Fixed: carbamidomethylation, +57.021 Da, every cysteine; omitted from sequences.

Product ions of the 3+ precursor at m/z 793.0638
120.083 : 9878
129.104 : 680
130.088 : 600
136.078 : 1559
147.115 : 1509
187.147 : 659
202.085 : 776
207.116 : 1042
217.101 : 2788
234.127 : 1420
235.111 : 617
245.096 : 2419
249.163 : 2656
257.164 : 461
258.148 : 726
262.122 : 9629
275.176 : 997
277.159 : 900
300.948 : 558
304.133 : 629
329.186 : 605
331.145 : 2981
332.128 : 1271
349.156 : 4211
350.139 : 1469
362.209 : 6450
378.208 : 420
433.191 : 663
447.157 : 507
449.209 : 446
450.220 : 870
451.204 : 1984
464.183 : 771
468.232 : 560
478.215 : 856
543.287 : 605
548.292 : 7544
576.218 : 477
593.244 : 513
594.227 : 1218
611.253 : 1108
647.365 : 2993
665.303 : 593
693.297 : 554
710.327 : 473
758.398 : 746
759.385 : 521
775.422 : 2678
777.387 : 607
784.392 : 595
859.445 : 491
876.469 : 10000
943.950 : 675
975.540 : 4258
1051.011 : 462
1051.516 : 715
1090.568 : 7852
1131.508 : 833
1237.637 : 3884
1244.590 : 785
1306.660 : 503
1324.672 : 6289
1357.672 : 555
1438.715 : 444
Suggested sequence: YITIDEADVLLTEEHEETTR [good, 90%]
Modified residues: none; Mass error: +15.3 ppm; Matched intensity: 10%; Bonds covered: 8 of 19; Source protein: ATP-dependent helicase (BTBSAS_10292, A0A1D2L254); Observed mass: 2376.170 Da; Residues the ladder does not order: Y1-I2, D5-V9, T12-E13, E14-T18, T19-R20
Peak annotations: imm(Y) at 136.078, a2 at 249.163, b2 at 277.159, b3 at 378.208, y7++ at 451.204, y13-H2O++ at 777.387, y16++ at 943.950, y18++ at 1051.011, b18++ at 1051.516, y9 at 1131.508, y10 at 1244.590, y11 at 1357.672, y12-H2O at 1438.715
Further peaks fit a co-eluting peptide: FNSFDVTQVWSQK, charge 2, m/z 793.40; its peaks: y1 at 147.115, b2 at 262.122, y2 at 275.176, b3 at 349.156, y3 at 362.209, y4 at 548.292, b5 at 611.253, b6 at 710.327, y6 at 775.422, y7 at 876.469, y8 at 975.540, y9 at 1090.568, y10 at 1237.637, y11 at 1324.672

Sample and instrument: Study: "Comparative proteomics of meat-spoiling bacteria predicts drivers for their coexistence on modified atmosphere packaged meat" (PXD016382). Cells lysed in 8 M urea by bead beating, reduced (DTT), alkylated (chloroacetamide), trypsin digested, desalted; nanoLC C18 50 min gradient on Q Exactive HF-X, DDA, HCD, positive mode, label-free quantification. The sample: material: bacterial cells; medium: meat simulation medium; time: exponential growth phase. The digest was prepared with trypsin. Precursors were fragmented using HCD; instrument: Q Exactive HF-X.